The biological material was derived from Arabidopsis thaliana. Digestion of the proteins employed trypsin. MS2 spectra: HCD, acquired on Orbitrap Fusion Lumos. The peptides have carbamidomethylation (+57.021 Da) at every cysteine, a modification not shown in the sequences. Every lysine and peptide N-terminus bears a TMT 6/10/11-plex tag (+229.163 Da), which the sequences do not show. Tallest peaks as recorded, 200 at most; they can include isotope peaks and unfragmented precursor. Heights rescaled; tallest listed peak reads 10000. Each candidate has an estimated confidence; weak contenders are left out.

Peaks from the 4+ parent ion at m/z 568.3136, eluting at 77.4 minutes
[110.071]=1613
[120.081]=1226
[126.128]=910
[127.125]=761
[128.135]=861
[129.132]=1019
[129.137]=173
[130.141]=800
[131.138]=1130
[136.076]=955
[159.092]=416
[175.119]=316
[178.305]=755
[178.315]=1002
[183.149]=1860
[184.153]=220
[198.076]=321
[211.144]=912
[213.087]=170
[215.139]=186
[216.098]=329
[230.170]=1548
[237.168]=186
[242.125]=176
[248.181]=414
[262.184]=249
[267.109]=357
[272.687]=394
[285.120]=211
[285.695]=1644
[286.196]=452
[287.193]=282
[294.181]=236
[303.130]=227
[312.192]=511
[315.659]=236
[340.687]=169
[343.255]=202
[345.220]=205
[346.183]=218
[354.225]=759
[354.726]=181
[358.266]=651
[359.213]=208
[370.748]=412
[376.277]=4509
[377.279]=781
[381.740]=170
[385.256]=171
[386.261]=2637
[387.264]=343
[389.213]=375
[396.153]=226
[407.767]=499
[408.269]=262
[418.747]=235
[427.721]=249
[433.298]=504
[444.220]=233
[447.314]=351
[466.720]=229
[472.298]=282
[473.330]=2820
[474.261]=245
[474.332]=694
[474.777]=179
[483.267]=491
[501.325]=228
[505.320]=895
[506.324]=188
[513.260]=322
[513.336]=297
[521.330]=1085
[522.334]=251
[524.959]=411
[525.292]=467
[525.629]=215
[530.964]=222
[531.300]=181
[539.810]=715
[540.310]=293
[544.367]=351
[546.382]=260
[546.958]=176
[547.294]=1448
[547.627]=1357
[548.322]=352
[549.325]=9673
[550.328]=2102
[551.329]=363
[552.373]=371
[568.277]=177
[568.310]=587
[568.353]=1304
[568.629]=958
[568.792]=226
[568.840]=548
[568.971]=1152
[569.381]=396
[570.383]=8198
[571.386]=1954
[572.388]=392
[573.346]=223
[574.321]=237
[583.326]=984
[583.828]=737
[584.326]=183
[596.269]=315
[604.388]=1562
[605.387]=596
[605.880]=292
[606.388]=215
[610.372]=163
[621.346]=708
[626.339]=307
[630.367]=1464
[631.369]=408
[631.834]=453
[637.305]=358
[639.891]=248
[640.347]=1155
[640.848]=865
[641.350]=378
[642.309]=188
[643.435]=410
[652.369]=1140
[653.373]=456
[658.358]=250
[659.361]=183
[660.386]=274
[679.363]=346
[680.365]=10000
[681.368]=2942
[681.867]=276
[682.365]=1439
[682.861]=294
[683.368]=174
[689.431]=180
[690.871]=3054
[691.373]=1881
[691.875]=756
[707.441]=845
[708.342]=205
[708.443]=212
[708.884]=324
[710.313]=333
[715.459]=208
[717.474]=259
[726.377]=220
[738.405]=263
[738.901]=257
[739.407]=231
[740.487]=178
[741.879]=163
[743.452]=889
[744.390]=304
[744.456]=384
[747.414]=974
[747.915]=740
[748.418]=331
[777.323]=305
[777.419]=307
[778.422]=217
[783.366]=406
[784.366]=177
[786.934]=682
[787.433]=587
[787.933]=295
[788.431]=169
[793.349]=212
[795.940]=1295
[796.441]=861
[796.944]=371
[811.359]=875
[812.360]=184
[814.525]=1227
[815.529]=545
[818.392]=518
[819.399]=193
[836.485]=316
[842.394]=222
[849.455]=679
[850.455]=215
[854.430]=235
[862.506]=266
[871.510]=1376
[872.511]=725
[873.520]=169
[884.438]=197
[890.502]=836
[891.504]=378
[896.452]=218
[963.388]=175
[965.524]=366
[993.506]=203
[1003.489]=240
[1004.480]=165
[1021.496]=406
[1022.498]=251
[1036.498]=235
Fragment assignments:
ion	m/z
y1	376.277
y2	473.330
y2++	237.168
y3	570.383
y3++	285.695
y4	707.441
y4++	354.225
y5	836.485
y5++	418.747
y6	965.524
y6++	483.267
y7++	539.810
y8++	583.326
y9++	640.347
y10++	690.871
y11++	747.414
y12++	795.940
y12+++	530.964
b1	287.193
b2	386.261
b3	549.325
b4	680.365
b5	777.419
b6	890.502
y3-H2O	552.373
y4-H2O	689.431
y6-H2O++	474.261
y8-H2O++	574.321
y9-NH3++	631.834
y11-H2O++	738.405
y12-H2O++	786.934
a2	358.266
a3	521.330
a4	652.369
a6	862.506
p++++	568.310
internal-PL-CO	183.149
internal-PL	211.144
internal-LT	215.139
internal-TN	216.098
internal-EH	267.109
internal-TNS-H2O	285.120
internal-PLT-H2O	294.181
internal-TNS	303.130
internal-PLT	312.192
internal-EEH	396.153
immonium H	110.071
immonium Y	136.076
intact tag	230.170
reporter ion	126.128
reporter ion	127.125
reporter ion	128.135
reporter ion	129.132
reporter ion	129.137
reporter ion	130.141
reporter ion	131.138
internal-PL-CO isotope	184.153
y3++ isotope	286.196
y4++ isotope	354.726
y1 isotope	377.279
b2 isotope	387.264
y2 isotope	474.332
a3 isotope	522.334
y12+++ isotope	531.300
y7++ isotope	540.310
b3 isotope	550.328
b3 2nd isotope	551.329
y3 isotope	571.386
y3 2nd isotope	572.388
y8++ isotope	583.828
y8++ 2nd isotope	584.326
y9++ isotope	640.848
y9++ 2nd isotope	641.350
a4 isotope	653.373
b4 isotope	681.368
y10++ isotope	691.373
y10++ 2nd isotope	691.875
y4 isotope	708.443
y11-H2O++ isotope	738.901
y11-H2O++ 2nd isotope	739.407
y11++ isotope	747.915
y11++ 2nd isotope	748.418
b5 isotope	778.422
y12-H2O++ isotope	787.433
y12-H2O++ 2nd isotope	787.933
y12-H2O++ 3rd isotope	788.431
y12++ isotope	796.441
y12++ 2nd isotope	796.944
b6 isotope	891.504
Peptide: GVYMPLTNSLEEHPPK
Match confidence: 0.99
PTMs: only the fixed ones
Error: +3.1 ppm
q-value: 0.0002
Observed mass: 2269.225 Da
Stretches of unproven order: none